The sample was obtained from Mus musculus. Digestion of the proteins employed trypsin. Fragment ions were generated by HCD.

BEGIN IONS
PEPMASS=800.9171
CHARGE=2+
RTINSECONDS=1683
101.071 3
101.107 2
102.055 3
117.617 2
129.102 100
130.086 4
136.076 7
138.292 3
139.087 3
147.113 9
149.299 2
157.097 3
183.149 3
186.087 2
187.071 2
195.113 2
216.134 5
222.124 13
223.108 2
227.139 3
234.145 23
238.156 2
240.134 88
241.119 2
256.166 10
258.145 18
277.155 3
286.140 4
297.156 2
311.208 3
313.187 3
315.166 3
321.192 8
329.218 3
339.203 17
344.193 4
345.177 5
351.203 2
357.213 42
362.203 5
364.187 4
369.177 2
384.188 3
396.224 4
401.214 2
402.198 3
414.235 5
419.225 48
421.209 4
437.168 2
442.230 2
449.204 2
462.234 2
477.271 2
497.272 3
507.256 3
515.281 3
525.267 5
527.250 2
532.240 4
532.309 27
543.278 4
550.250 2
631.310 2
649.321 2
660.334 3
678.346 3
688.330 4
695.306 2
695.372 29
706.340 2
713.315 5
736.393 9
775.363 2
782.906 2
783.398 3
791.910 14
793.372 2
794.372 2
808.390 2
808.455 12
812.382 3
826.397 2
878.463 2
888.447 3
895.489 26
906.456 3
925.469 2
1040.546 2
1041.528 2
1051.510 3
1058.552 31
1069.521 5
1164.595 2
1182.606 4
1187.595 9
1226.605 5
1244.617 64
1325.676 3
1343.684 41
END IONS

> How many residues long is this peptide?
14 residues long.

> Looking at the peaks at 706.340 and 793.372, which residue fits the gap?
A residue mass of 87.032, that of serine (S), matches the observed gap of 87.032.

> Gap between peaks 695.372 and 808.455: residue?
Observed difference: 113.083. Matching residue: leucine or isoleucine (L/I). Residue mass: 113.084.

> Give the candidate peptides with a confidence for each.
EKVGEYSLYIGQSK, 0.99

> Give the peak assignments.
101.071 is imm(Q), 101.107 is imm(K), 102.055 is a1+, 129.102 is y1-H2O+, 130.086 is y1-NH3+, 136.076 is imm(Y), 147.113 is y1+, 157.097 is internal VG, 186.087 is internal GQ, 187.071 is internal GE, 216.134 is y2-H2O+, 234.145 is y2+, 240.134 is b2-H2O+, 241.119 is b2-NH3+, 258.145 is b2+, 277.155 is internal LY, 286.140 is internal VGE, 329.218 is a3+, 339.203 is b3-H2O+, 344.193 is y3-H2O+, 345.177 is y3-NH3+, 357.213 is b3+, 362.203 is y3+, 364.187 is internal YSL, 396.224 is b4-H2O+, 401.214 is y4-H2O+, 402.198 is y4-NH3+, 414.235 is b4+, 419.225 is y4+, 437.168 is internal GEYS, 449.204 is internal VGEY, 462.234 is internal YIGQ, 477.271 is internal SLYI, 515.281 is y5-NH3+, 525.267 is b5-H2O+, 527.250 is internal YSLY, 532.309 is y5+, 543.278 is b5+, 678.346 is y6-NH3+, 688.330 is b6-H2O+, 695.372 is y6+, 706.340 is b6+, 736.393 is y13++, 775.363 is b7-H2O+, 791.910 is precursor-H2O++, 793.372 is b7+, 808.455 is y7+, 878.463 is y8-NH3+, 888.447 is b8-H2O+, 895.489 is y8+, 906.456 is b8+, 1040.546 is y9-H2O+, 1041.528 is y9-NH3+, 1051.510 is b9-H2O+, 1058.552 is y9+, 1069.521 is b9+, 1164.595 is b10-H2O+, 1182.606 is b10+, 1187.595 is y10+, 1226.605 is y11-H2O+, 1244.617 is y11+, 1325.676 is y12-H2O+, 1343.684 is y12+

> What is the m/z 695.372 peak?
m/z 695.372 = y6+; the last 6 residues (YIGQSK), charge 1+.

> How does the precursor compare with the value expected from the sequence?
A theoretical m/z of 800.9145 puts the error at +3.3 ppm.

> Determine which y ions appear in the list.
y1, y2, y3, y4, y5, y6, y7, y8, y9, y10, y11, y12 and y13.

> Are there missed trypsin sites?
1 missed, following K2.